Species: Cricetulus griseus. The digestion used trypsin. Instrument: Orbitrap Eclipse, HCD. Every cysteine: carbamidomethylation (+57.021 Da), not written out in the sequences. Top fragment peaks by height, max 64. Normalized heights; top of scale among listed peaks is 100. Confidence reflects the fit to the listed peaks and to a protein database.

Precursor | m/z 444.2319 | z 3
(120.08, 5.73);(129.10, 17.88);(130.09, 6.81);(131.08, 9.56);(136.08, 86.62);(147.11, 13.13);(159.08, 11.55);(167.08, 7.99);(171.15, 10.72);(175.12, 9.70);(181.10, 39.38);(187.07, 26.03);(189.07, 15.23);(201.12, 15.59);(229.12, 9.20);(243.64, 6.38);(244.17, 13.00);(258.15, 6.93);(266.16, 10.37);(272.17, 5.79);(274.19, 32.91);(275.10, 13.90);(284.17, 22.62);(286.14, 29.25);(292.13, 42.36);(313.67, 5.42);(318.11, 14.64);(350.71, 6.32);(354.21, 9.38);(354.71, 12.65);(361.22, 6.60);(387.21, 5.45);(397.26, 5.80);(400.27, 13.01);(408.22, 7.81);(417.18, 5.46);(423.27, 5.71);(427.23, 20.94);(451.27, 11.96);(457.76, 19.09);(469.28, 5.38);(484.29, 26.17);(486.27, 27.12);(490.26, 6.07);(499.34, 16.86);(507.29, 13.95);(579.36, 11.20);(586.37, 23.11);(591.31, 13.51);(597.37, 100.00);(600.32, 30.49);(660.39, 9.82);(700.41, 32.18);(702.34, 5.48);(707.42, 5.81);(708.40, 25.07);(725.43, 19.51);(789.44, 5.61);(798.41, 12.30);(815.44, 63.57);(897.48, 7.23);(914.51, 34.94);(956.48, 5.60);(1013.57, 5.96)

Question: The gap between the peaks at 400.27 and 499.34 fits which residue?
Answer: The peaks are 99.07 apart, matching valine (V) with residue mass 99.07.

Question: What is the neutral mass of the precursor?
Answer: Computed: 1329.674 Da. Method: (m/z − 1.00728) × 3.

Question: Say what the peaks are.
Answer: 147.11 (y1) | 244.17 (y2) | 400.27 (y3) | 499.34 (y4) | 586.37 (y5) | 700.41 (y6) | 350.71 (y6²⁺) | 815.44 (y7) | 408.22 (y7²⁺) | 914.51 (y8) | 457.76 (y8²⁺) | 1013.57 (y9) | 507.29 (y9²⁺) | 600.32 (y11²⁺) | 189.07 (b2) | 318.11 (b3) | 417.18 (b4) | 129.10 (y1-H2O) | 130.09 (y1-NH3) | 798.41 (y7-NH3) | 897.48 (y8-NH3) | 591.31 (y11-H2O²⁺) | 286.14 (int. GEV)

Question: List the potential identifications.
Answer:
1. MGEVVDNSVRPK - confident
Likely co-fragmented peptide: YQLSIHK (2+, m/z 444.75): 284.17 (y2) | 292.13 (b2) | 397.26 (y3) | 484.29 (y4) | 597.37 (y5) | 725.43 (y6)